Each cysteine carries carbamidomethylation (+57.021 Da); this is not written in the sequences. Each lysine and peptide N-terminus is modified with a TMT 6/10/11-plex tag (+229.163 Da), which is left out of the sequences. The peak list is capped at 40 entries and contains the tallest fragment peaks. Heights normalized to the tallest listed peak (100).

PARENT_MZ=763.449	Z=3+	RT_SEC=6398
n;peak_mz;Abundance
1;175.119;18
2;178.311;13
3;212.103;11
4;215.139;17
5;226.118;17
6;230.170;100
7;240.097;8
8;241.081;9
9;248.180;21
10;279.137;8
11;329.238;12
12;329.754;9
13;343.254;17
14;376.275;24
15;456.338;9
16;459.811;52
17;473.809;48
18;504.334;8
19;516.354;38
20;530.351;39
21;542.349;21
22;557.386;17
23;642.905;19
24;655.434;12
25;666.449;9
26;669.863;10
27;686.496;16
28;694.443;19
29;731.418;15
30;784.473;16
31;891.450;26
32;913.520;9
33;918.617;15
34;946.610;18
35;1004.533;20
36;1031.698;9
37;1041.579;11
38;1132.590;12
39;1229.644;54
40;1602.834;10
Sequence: VKPYLPQICGTVLWR
Estimated probability: 99%
Mods: only the fixed ones
Elemental formula: C102[13C]8H176N24[15N]2O24S
Calculated monoisotopic mass: 2287.3281 Da
Share of listed intensity explained: 52%
Bonds covered: 9 of 14
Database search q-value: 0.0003
From protein: Splicing factor 3B subunit 1 (Sf3b1, Q99NB9)
Position in protein: 925-939
Organism: Mus musculus
Order not fixed by the main ion series: P3-Y4, G10-W14
Labelled peaks:
m/z 175.119: y(1)
m/z 731.418: y(6)
m/z 891.450: y(7)
m/z 1004.533: y(8)
m/z 1132.590: y(9)
m/z 1229.644: y(10)
m/z 1602.834: y(13)
m/z 329.238: b(1)
m/z 686.496: b(2)
m/z 946.610: b(4)
m/z 473.809: b(4)^2
m/z 530.351: b(5)^2
m/z 642.905: b(7)^2
m/z 918.617: a(4)
m/z 230.170: intact tag

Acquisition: Source species: Mus musculus. Sample details: material: jejunal tissue. The proteins had been digested by trypsin. Recorded with HCD fragmentation (instrument: Orbitrap Fusion Lumos).